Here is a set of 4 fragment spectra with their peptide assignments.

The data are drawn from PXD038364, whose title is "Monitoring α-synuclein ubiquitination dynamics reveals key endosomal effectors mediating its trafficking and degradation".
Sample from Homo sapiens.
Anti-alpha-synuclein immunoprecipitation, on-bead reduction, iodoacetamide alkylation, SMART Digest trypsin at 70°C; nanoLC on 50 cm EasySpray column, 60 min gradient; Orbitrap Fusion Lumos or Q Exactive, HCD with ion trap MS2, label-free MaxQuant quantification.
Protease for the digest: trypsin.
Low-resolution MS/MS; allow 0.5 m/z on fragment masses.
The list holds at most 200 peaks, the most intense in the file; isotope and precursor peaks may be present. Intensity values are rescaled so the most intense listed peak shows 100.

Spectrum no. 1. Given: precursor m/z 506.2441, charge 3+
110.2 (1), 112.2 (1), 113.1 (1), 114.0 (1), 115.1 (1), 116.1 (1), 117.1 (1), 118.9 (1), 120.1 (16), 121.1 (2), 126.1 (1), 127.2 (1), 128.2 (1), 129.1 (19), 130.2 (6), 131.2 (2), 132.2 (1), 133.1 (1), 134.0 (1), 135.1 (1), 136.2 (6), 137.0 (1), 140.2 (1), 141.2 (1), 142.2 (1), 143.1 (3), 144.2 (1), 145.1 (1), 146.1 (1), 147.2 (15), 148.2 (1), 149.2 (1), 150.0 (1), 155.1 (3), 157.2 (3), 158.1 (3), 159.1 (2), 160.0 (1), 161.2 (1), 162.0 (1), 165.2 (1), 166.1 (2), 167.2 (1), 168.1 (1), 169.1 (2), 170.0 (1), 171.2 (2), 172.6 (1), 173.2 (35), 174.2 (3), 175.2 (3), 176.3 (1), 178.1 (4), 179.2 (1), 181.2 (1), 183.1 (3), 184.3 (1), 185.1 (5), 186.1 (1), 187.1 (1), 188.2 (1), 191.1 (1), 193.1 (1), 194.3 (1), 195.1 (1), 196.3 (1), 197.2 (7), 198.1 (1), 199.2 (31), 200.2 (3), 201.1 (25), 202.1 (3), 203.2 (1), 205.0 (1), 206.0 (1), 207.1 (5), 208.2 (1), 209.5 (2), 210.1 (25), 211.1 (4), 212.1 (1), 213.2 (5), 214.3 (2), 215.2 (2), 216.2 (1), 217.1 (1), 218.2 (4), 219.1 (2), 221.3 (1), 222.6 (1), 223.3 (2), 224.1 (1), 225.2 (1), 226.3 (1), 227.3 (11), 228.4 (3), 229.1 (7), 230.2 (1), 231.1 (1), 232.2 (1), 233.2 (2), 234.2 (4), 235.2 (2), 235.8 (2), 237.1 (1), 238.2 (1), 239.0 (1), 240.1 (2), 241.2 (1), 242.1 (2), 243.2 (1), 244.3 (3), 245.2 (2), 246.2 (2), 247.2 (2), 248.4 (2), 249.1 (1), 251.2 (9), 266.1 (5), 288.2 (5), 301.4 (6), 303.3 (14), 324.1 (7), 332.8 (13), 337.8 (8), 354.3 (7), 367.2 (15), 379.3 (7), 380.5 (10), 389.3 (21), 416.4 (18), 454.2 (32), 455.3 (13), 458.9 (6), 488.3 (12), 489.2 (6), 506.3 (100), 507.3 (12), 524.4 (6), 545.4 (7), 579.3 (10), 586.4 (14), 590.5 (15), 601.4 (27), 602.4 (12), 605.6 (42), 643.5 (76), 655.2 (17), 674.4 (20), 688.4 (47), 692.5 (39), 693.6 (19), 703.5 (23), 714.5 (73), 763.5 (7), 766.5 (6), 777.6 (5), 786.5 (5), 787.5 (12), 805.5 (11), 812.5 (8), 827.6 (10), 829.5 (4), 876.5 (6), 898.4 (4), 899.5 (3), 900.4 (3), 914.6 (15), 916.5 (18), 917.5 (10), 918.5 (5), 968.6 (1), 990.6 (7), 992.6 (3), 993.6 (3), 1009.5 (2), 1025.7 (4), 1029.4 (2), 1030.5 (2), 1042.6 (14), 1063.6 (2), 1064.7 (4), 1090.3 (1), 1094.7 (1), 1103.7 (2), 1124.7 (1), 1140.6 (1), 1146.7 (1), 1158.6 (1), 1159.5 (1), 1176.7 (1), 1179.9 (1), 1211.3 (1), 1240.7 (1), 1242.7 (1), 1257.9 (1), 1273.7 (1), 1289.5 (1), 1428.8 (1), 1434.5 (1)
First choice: MKVELC[+125.0477]SFSGYK [90%]
Matched peaks:
imm. F: 120.1
y1-H2O: 129.1
imm. Y: 136.2
y1: 147.2
y3: 367.2
y4: 454.2
y4 13C: 455.3
b4: 488.3
y5 or b5: 601.4
y6: 688.4
b6: 829.5
y7 or b7: 916.5
b8: 1063.6

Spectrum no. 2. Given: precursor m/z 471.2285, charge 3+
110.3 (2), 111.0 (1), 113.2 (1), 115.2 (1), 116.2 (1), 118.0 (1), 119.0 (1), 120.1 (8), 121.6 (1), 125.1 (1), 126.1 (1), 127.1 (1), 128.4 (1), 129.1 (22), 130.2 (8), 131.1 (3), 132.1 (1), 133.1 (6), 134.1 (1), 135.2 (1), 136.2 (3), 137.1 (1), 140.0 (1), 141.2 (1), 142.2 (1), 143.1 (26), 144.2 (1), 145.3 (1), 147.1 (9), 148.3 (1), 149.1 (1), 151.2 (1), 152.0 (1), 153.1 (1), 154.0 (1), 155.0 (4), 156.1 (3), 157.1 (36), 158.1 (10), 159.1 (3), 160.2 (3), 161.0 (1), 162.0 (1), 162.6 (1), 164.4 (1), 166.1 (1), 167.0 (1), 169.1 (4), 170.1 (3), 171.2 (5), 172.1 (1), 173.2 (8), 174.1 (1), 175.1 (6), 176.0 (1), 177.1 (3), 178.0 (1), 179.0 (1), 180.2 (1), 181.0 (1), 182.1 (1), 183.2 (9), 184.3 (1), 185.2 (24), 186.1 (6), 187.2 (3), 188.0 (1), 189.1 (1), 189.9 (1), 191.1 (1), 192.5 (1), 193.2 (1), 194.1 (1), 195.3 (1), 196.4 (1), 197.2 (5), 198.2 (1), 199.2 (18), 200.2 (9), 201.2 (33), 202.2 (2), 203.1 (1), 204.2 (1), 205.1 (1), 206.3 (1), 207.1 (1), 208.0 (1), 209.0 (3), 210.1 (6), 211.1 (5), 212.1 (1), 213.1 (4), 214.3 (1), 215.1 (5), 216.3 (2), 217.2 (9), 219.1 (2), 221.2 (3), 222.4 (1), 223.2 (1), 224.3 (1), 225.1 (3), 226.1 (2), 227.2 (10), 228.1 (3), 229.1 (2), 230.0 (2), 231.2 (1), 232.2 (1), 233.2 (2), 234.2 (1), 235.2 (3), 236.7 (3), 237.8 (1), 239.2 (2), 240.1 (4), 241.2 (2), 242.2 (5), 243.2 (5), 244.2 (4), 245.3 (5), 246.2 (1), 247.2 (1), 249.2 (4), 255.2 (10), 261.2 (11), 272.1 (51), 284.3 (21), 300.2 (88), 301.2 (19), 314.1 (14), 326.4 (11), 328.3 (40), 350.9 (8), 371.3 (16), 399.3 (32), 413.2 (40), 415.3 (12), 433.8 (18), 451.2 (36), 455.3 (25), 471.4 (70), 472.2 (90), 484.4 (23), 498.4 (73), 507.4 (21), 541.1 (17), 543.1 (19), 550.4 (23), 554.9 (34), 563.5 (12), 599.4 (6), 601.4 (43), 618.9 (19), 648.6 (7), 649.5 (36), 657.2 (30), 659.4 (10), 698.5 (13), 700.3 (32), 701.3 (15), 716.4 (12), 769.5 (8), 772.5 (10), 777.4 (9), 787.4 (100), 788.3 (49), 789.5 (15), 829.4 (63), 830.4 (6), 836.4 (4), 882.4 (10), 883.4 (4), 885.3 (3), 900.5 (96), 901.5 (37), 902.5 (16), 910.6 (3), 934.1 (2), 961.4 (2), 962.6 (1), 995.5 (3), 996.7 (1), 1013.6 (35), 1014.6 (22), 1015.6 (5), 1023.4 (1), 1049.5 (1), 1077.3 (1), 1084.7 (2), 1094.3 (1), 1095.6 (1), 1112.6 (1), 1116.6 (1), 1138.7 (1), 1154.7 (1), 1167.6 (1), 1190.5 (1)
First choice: VC[+125.0477]ALLSC[+125.0477]TSHK [90%]
Matched peaks:
y1-H2O: 129.1
y1: 147.1
y4++: 236.7
y2: 284.3
a2: 300.2
b2: 328.3
y5++: 350.9
y3: 371.3
b3: 399.3
y7++: 451.2
y4-NH3: 455.3
a4: 484.4
y8++: 507.4
y9++: 543.1
y10++: 657.2
y5: 700.3
y5 13C: 701.3
y6: 787.4
y6 13C: 788.3
y7: 900.5
y7 13C: 901.5
y8-H2O: 995.5
y8-H2O 13C: 996.7
y8: 1013.6
y8 13C: 1014.6

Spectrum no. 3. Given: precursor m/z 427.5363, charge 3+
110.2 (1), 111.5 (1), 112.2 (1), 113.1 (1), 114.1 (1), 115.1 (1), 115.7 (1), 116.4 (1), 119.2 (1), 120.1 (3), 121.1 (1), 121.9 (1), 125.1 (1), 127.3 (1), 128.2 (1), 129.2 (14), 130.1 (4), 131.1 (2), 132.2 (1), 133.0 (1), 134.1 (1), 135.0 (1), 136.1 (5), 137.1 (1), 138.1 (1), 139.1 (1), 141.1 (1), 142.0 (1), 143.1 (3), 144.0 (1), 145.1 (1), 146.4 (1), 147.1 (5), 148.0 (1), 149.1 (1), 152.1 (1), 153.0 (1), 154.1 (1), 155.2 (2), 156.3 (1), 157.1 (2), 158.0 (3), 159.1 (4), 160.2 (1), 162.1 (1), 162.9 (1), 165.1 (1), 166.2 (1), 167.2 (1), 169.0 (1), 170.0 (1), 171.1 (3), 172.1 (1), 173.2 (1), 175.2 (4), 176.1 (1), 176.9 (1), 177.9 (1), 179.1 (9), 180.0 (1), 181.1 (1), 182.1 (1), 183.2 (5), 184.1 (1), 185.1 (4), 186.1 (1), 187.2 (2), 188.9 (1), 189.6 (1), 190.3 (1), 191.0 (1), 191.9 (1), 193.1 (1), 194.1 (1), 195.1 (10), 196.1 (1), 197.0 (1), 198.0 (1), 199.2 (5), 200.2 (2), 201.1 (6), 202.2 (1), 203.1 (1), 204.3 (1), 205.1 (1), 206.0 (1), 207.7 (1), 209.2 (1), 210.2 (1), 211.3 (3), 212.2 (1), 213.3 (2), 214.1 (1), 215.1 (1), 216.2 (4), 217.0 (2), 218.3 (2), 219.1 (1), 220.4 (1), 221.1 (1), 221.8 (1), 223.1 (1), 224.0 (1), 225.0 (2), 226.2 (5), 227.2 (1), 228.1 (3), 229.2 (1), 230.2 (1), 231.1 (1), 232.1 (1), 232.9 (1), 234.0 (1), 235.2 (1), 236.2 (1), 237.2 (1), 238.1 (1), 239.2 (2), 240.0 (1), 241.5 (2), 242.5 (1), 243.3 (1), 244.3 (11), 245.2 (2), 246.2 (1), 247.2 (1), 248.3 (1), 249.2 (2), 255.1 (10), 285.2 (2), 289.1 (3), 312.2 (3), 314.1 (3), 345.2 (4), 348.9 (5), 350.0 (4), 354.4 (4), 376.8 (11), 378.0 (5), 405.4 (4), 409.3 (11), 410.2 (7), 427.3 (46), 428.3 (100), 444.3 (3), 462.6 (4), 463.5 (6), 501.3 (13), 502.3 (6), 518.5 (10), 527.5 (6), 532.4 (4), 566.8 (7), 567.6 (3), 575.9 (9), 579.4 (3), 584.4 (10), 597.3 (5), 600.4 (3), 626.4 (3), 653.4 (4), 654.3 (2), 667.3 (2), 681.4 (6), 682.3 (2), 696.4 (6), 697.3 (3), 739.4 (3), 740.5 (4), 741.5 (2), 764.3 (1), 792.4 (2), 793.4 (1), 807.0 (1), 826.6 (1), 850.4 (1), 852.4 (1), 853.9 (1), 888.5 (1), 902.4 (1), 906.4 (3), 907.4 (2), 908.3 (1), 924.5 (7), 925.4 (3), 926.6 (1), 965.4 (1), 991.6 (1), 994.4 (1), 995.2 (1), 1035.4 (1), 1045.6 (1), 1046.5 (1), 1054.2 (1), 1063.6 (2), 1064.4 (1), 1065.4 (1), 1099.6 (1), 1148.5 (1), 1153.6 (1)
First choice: LNEC[+125.0477]VDHTPK [90%]
Matched peaks:
y1-H2O: 129.2
y1: 147.1
y3++: 173.2
y2-H2O: 226.2
b2: 228.1
y2: 244.3
y3: 345.2
y6++: 348.9
y8++: 527.5
y9++: 584.4
y5: 597.3
y6: 696.4
y6 13C: 697.3
y7: 924.5
y7 13C: 925.4

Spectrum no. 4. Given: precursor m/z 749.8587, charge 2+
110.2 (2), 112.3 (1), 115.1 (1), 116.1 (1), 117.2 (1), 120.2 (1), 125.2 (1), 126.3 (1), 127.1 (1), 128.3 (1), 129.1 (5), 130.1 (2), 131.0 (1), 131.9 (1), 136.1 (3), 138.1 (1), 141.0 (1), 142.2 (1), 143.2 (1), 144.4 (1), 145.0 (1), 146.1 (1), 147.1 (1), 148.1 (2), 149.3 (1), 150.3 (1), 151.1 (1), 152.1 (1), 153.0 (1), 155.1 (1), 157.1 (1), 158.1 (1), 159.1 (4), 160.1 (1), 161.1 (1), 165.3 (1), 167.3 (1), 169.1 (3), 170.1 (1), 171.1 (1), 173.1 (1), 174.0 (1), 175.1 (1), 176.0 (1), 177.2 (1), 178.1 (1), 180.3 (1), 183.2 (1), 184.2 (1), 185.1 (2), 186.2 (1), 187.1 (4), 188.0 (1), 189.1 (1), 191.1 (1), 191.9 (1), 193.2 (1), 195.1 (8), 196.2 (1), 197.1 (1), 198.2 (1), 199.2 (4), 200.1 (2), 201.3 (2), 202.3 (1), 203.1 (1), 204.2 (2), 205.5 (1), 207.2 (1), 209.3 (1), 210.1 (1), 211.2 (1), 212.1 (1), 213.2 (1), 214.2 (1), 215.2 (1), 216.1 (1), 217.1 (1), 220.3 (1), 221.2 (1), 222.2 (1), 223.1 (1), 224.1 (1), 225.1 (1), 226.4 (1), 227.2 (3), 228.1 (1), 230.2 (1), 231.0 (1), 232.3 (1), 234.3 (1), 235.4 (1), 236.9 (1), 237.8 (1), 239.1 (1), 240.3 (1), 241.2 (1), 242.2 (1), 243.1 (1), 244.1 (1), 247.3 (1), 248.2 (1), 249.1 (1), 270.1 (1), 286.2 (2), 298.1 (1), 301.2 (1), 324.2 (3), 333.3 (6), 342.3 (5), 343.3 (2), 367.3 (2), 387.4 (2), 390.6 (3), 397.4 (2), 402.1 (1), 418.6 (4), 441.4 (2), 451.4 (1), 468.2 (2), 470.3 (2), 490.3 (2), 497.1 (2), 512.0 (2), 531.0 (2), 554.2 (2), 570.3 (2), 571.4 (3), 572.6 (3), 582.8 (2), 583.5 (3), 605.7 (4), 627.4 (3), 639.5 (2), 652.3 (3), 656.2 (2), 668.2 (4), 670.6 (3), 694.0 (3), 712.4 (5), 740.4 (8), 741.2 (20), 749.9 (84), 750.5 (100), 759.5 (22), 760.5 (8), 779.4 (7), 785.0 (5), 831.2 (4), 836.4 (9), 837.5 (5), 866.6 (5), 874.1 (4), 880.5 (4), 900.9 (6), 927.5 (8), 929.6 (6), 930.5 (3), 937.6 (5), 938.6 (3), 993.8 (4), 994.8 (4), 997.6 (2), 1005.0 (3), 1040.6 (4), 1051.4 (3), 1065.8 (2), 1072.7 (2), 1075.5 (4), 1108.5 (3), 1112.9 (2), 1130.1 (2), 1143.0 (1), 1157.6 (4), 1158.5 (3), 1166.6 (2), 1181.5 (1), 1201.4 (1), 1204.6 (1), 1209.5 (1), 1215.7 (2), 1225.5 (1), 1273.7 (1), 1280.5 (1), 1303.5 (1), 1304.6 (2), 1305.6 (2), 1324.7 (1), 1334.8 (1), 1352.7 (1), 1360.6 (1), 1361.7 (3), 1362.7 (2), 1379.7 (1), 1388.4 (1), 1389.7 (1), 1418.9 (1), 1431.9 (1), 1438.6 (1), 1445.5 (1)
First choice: HGFC[+125.0477]GIPITDTGR [90%]
Matched peaks:
imm. F: 120.2
y1: 175.1
b2: 195.1
y2-NH3: 215.2
b3-H2O: 324.2
y3: 333.3
b3: 342.3
b4: 570.3
b5: 627.4
a6: 712.4
b6: 740.4
p-H2O++: 741.2
y7: 759.5
y7 13C: 760.5
y9: 929.6
y9 13C: 930.5
b9: 1051.4
y10: 1157.6
y10 13C: 1158.5
b10: 1166.6
y11: 1304.6
y11 13C: 1305.6
b12: 1324.7
y12: 1361.7
y12 13C: 1362.7